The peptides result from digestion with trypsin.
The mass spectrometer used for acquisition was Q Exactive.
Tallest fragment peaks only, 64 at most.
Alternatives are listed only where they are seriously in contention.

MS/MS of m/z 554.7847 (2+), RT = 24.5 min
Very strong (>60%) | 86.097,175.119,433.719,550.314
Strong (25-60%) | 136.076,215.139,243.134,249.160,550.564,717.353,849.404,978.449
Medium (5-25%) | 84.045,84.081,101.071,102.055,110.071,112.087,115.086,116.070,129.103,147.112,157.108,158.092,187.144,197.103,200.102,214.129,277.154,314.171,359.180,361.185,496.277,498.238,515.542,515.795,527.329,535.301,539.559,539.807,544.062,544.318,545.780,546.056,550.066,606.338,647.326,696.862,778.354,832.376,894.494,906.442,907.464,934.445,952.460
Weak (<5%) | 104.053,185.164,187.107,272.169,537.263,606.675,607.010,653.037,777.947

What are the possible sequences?
IEAMFRGER (confidence 0.95)

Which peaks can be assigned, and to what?
175.12,y1 +R
361.19,y3 +GE
433.72,y7²⁺
498.24,y8²⁺ +E
243.13,b2 +IE
314.17,b3 +A
934.45,b8
157.11,y1-H2O
158.09,y1-NH3
647.33,y5-NH3
849.40,y7-NH3
978.45,y8-NH3
215.14,a2
545.78,precursor-H2O²⁺
214.13,internal RG
84.05,E-H2O immonium
86.10,L/I immonium
102.06,E immonium
104.05,M immonium
112.09,R-NH3 immonium